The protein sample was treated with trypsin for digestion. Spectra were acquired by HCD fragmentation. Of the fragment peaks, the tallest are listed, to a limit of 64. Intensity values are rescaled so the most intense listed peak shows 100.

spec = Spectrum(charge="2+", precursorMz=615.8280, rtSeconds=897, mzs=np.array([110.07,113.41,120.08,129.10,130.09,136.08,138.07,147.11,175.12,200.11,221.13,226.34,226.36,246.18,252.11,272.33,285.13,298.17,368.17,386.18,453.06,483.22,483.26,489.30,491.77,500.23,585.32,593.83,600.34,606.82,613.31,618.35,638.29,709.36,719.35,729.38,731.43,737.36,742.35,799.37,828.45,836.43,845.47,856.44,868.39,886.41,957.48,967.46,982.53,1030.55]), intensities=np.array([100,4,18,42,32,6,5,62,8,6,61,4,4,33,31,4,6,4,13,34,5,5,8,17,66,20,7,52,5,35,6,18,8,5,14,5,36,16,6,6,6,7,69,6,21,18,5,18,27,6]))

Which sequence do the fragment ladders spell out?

Converting the precursor at m/z 615.8280 (2+) to neutral mass gives 1229.641 Da.

y ions: C-terminus first, starting mass water plus a proton (19.018):
y1 147.11: +128.09 = K
y2 246.18: +99.07 = V
y 489.30: +243.12 = a mass that would fit D + K, or G + W, or R + S
y 618.35: +129.05 = E
y 731.43: +113.08 = L/I
y 845.47: +114.04 = N
y 982.53: +137.06 = H
From: last y ion; to: whole peptide (MH+); difference: 248.12 = a mass that would fit F + T

With a proton (1.007) as the starting point, the b ladder from the N-terminus reads:
b 386.18: +385.17 = an unresolved gap
b 500.23: +114.05 = N
b 613.31: +113.08 = L/I
b 742.35: +129.04 = E
b 799.37: +57.02 = G
b 886.41: +87.04 = S
What remains between the final b ion and the whole peptide (MH+, less water)? 326.23 = an unresolved gap

Across the two ladders, b 886.41 to the complement of y 246.18: 99.07 = V

What the steps support is [gap 248.12]HNLEGSVVK; they leave the rest open. I and L are not distinguished.

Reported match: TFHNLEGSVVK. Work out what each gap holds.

TF accounts for the 248.12 gap (calc. 248.116).
Peptide mass: 1229.640 Da (calculated).

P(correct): 0.99
Identified fragments: {"imm. H": 110.07, "imm. F": 120.08, "y(1)-H2O+": 129.10, "y(1)-NH3+": 130.09, "y(1)+": 147.11, "a(2)+": 221.13, "y(2)+": 246.18, "internal HN": 252.11, "internal FH": 285.13, "b(3)-H2O+": 368.17, "b(3)+": 386.18, "y(9)-NH3++": 483.26, "y(5)+": 489.30, "y(9)++": 491.77, "b(4)+": 500.23, "a(5)+": 585.32, "y(6)-H2O+": 600.34, "precursor-H2O++": 606.82, "b(5)+": 613.31, "y(6)+": 618.35, "y(7)+": 731.43, "b(6)+": 742.35, "b(7)+": 799.37, "y(8)-NH3+": 828.45, "y(8)+": 845.47, "b(8)-H2O+": 868.39, "b(8)+": 886.41, "b(9)-H2O+": 967.46, "y(9)+": 982.53}